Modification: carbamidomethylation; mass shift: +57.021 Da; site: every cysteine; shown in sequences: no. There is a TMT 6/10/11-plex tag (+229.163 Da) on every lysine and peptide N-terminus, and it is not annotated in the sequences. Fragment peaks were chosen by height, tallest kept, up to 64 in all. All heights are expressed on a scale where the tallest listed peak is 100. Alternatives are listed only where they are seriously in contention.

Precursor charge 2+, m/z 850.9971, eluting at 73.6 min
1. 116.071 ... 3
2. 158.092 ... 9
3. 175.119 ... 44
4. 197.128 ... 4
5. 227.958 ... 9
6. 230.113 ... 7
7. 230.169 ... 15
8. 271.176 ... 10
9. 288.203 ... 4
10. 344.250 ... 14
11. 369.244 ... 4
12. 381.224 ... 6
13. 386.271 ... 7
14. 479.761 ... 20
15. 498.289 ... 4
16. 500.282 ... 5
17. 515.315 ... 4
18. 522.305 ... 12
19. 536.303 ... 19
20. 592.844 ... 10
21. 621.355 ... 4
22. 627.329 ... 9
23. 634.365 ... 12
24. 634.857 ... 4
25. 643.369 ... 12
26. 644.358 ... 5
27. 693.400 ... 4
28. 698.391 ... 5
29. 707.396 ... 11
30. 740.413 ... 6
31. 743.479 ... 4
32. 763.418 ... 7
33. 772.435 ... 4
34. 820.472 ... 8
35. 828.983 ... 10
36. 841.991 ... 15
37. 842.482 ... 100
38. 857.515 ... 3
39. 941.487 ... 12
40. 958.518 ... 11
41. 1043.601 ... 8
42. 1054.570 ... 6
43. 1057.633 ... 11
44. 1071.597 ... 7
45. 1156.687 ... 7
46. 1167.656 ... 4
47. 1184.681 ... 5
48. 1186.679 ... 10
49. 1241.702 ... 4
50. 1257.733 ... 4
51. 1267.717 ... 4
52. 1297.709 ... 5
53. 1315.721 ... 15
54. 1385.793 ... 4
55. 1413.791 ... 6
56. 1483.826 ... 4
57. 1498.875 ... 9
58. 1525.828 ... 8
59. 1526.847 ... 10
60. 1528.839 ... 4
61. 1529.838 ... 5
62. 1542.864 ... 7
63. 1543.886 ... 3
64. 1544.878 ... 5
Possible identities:
1. REELSNILTQLR - confident
Modified residues: only the fixed ones
Molecular formula: C70[13C]4H130N21[15N]O23
Monoisotopic mass: 1699.9784 Da
Share of listed intensity explained: 75%
Bonds covered: 10 of 11
Precursor neutral mass: 1699.980 Da
Stretches of unproven order: L4-S5
Fragment ions: y1-NH3 at 158.092 | y1 at 175.119 | internal TQ at 230.113 | tag ion at 230.169 | y2-NH3 at 271.176 | y2 at 288.203 | b1 at 386.271 | b6 2+ at 479.761 | b2-NH3 at 498.289 | y4-NH3 at 500.282 | b2 at 515.315 | b7 2+ at 536.303 | b8 2+ at 592.844 | b3-NH3 at 627.329 | b9-H2O 2+ at 634.365 | b9-NH3 2+ at 634.857 | b9 2+ at 643.369 | b3 at 644.358 | b10-H2O 2+ at 698.391 | b10 2+ at 707.396 | b4-NH3 at 740.413 | y6 at 743.479 | prec-H2O 2+ at 841.991 | prec-NH3 2+ at 842.482 | y7 at 857.515 | b6-NH3 at 941.487 | b6 at 958.518 | a7 at 1043.601 | b7-NH3 at 1054.570 | y9 at 1057.633 | b7 at 1071.597 | a8 at 1156.687 | b8-NH3 at 1167.656 | b8 at 1184.681 | y10 at 1186.679 | b9-H2O at 1267.717 | y11-H2O at 1297.709 | y11 at 1315.721 | a10 at 1385.793 | b10 at 1413.791

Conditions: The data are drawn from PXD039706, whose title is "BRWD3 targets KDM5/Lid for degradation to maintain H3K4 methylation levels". Organism(s): Drosophila melanogaster. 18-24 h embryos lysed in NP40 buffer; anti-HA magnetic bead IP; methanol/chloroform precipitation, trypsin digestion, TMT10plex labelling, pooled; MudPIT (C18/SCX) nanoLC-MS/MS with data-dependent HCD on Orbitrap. Sample conditions: material: embryos; time: 18-24 h after egg laying; extract: anti-HA immunoprecipitation; mixed conditions: BRWD3-HA IP and Oregon-R control IP, 3 replicates each. Digested with trypsin. The measurements used Orbitrap Fusion as the mass spectrometer and HCD for fragmentation.